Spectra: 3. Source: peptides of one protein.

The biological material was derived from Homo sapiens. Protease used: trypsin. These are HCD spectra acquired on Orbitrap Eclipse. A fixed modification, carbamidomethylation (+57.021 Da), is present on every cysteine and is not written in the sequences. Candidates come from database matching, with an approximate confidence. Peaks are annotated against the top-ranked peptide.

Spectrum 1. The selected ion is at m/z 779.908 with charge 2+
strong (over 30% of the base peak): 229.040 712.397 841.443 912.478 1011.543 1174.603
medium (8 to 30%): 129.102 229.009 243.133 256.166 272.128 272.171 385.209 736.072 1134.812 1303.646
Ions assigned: 912.478 -> y8, 712.397 -> y6, 1011.543 -> y9, 1174.603 -> y10, 841.443 -> y7, 272.171 -> y2, 256.166 -> b3, 243.133 -> LE internal, 1303.646 -> y11, 385.209 -> b4
Potential peptides:
#1 AALEYVAEPTLEPR (99%)

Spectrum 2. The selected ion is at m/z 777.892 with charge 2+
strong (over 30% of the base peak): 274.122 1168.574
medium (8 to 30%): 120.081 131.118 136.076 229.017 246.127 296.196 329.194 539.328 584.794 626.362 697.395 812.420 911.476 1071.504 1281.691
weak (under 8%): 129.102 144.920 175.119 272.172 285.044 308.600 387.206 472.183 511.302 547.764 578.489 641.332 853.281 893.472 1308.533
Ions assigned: 1168.574 -> y11, 274.122 -> b2, 584.794 -> y11^2, 812.420 -> y8, 539.328 -> y5, 329.194 -> y3, 697.395 -> y7, 246.127 -> a2, 626.362 -> y6, 387.206 -> b3, 893.472 -> y9-H2O, 641.332 -> y12^2, 472.183 -> PCVD internal, 175.119 -> y1
Potential peptides:
#1 LCLPCVDASPLPGR (99%)

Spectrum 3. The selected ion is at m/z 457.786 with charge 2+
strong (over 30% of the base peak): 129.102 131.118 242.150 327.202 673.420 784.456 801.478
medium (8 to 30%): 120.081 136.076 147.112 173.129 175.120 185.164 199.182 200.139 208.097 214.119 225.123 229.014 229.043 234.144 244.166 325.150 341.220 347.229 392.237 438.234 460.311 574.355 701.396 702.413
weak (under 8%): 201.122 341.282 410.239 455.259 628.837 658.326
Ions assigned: 673.420 -> y6, 784.456 -> y7-NH3, 327.202 -> VNL internal, 129.102 -> y1-H2O, 242.150 -> b2, 801.478 -> y7, 234.144 -> y2, 225.123 -> b2-NH3, 574.355 -> y5, 392.237 -> y7-H2O^2, 147.112 -> y1, 347.229 -> y3, 214.119 -> VN internal, 341.220 -> b3, 438.234 -> b4-NH3, 173.129 -> LS-CO internal, 460.311 -> y4, 455.259 -> b4, 201.122 -> LS internal
Potential peptides:
#1 LQVNLLSK (99%)

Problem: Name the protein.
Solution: Kinase non-catalytic C-lobe domain-containing protein 1 (KNDC1, Q76NI1).